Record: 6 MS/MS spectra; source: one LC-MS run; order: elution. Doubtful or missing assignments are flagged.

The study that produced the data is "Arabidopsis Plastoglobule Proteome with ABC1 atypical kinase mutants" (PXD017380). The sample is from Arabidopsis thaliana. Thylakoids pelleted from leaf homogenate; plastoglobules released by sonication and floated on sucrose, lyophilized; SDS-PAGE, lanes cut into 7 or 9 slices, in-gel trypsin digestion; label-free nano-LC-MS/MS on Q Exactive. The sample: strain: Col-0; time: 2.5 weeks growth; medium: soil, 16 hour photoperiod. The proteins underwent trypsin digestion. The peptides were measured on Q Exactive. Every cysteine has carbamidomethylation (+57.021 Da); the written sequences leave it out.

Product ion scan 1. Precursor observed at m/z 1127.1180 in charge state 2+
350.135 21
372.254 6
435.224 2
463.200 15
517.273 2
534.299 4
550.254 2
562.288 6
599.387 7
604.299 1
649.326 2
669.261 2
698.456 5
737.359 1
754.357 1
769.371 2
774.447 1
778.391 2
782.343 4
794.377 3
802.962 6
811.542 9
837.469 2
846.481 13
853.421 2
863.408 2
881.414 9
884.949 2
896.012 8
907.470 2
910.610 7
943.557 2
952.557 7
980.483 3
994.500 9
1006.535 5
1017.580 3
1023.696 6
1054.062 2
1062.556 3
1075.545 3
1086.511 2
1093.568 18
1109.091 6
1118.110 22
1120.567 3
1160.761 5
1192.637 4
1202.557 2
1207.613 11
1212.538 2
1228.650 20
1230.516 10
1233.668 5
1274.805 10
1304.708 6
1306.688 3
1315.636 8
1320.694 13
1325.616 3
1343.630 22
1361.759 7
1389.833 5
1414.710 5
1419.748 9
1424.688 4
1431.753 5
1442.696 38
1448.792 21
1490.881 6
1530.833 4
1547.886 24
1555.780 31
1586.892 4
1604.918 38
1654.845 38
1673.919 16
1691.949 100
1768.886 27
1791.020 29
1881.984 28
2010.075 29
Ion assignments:
mz,ion
372.254,y3
599.387,y5
698.456,y6
811.542,y7
910.610,y8
1023.696,y9
1160.761,y10
1274.805,y11
1389.833,y12
1490.881,y13
1547.886,y14
774.447,y14++
1604.918,y15
802.962,y15++
1691.949,y16
846.481,y16++
1791.020,y17
896.012,y17++
952.557,y18++
350.135,b3
562.288,b5
649.326,b6
1343.630,b13
1442.696,b14
1555.780,b15
778.391,b15++
1654.845,b16
1768.886,b17
884.949,b17++
1881.984,b18
2010.075,b19
1054.062,b20++
1586.892,y15-H2O
1673.919,y16-H2O
837.469,y16-H2O++
943.557,y18-H2O++
1212.538,b12-H2O
1325.616,b13-H2O
1424.688,b14-H2O
1315.636,a13
1118.110,prec-H2O++
Candidates: {"GYELVSGGTDNHLVLVNLKPK": "secure"}
Chemical formula: C101H165N27O31
Share of listed intensity explained: 72%
Backbone bonds with an ion: 18 of 20

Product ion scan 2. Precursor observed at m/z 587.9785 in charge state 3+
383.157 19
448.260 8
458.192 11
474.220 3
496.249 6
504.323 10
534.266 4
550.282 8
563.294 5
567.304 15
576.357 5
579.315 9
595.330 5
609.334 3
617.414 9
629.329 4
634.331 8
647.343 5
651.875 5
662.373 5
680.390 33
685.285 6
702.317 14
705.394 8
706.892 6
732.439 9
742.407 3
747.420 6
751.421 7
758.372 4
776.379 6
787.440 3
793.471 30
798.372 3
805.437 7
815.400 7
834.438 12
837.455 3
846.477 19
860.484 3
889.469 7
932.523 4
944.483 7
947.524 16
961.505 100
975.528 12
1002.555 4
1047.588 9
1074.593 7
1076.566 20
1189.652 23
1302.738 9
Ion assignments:
mz,ion
448.260,y4
576.357,y5
705.394,y6
834.438,y7
947.524,y8
1076.566,y9
1189.652,y10
595.330,y10++
1302.738,y11
651.875,y11++
751.421,y13++
815.400,b7
706.892,y12-H2O++
742.407,y13-H2O++
798.372,b7-NH3
Candidates: {"MEAQILELEEKFPGK": "secure"}
Chemical formula: C79H128N18O25S
Share of listed intensity explained: 25%
Backbone bonds with an ion: 9 of 14

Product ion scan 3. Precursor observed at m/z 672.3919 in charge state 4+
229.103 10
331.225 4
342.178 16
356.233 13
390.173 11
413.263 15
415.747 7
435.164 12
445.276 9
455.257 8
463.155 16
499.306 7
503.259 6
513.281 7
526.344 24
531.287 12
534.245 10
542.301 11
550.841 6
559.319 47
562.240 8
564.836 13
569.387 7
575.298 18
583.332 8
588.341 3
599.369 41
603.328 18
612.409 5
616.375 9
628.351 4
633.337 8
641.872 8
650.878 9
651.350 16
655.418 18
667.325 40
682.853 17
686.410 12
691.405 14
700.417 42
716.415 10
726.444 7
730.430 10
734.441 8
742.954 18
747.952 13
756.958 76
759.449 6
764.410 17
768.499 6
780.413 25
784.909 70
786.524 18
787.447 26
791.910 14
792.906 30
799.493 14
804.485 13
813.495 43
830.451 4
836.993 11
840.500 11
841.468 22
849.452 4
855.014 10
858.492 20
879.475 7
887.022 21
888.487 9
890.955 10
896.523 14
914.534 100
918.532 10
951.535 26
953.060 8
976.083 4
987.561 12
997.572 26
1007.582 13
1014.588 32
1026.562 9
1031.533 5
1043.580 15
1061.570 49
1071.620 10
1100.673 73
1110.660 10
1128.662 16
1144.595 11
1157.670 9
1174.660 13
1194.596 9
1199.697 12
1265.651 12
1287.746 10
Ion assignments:
mz,ion
445.276,y4
559.319,y5
914.534,y8
1061.570,y9
531.287,y9++
1174.660,y10
1287.746,y11
836.993,y15++
1007.582,y20++
356.233,b4
526.344,b6
730.430,b8
787.447,b9
858.492,b10
1014.588,b12
1071.620,b13
1199.697,b14
650.878,b15++
700.417,b16++
756.958,b17++
813.495,b18++
887.022,b19++
951.535,b20++
542.301,y5-NH3
896.523,y8-H2O
1043.580,y9-H2O
1110.660,y10-CH4SO
799.493,y14-H2O++
1128.662,y22-H2O++
1157.670,y23-NH3++
841.468,b10-NH3
997.572,b12-NH3
641.872,b15-H2O++
691.405,b16-H2O++
747.952,b17-H2O++
804.485,b18-H2O++
342.178,int INN
390.173,int IM(ox)E
503.259,int LIM(ox)E
Candidates: {"GGKIGLFGGAGVGKTVLIM(ox)ELINNIAK": "secure"}
Chemical formula: C121H208N32O34S
Share of listed intensity explained: 52%
Backbone bonds with an ion: 17 of 26

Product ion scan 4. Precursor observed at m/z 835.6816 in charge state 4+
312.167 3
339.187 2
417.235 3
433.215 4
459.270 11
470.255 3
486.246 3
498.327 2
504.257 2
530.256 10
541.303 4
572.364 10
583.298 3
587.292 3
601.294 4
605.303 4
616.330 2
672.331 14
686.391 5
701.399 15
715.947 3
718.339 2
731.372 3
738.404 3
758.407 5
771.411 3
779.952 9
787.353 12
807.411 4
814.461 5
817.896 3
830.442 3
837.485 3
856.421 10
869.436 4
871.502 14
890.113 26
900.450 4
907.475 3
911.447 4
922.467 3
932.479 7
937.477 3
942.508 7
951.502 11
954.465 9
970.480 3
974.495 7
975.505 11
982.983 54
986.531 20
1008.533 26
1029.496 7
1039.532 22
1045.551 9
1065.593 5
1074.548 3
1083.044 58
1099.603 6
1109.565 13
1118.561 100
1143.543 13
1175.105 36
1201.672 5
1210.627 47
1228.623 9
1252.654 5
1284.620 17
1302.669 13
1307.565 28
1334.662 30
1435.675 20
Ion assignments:
mz,ion
530.256,y4
601.294,y5
672.331,y6
787.353,y7
900.450,y8
1029.496,y9
1307.565,y11
1435.675,y12
718.339,y12++
817.896,y14++
954.465,y17++
982.983,y18++
1039.532,y19++
1083.044,y20++
1118.561,y21++
1175.105,y22++
1210.627,y23++
807.411,y23+++
856.421,y24+++
1334.662,y25++
417.235,b4
890.113,b26+++
937.477,b28+++
1074.548,y20-NH3++
1109.565,y21-H2O++
1302.669,y25-CH4SO++
470.255,b5-H2O
541.303,b6-H2O
Candidates: {"TTLTAALTM(ox)ALASIGSSVAKKYDEIDAAPEER": "secure"}
Chemical formula: C143H239N37O52S
Share of listed intensity explained: 65%
Backbone bonds with an ion: 19 of 31

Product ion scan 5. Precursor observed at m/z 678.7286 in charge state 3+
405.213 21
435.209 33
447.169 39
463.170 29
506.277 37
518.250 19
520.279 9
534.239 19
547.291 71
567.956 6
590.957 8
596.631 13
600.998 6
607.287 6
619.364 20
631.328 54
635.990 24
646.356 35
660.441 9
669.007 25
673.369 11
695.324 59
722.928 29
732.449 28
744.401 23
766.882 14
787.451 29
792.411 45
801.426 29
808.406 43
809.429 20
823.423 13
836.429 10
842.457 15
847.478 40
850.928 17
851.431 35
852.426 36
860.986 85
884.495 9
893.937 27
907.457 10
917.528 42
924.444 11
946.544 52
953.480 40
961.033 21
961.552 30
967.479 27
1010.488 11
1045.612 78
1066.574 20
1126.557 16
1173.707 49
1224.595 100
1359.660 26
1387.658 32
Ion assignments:
mz,ion
506.277,y4
619.364,y5
732.449,y6
847.478,y7
946.544,y8
1045.612,y9
1173.707,y10
722.928,y13++
787.451,y14++
860.986,y15++
917.528,y16++
961.033,y17++
673.369,b6-H2O
Candidates: {"LSIFETGIKVVDLLAPYR": "secure"}
Chemical formula: C96H156N22O26
Share of listed intensity explained: 31%
Backbone bonds with an ion: 12 of 17

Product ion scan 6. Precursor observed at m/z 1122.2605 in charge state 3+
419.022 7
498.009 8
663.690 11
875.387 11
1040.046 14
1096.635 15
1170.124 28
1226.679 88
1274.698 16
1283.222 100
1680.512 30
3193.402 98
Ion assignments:
mz,ion
1170.124,y21++
1226.679,y22++
1283.222,y23++
1040.046,b17++
1274.698,y23-NH3++
Candidates: {"DVNEQDVLLFIDNIFRFVQAGSEVSALLGR": "uncertain"}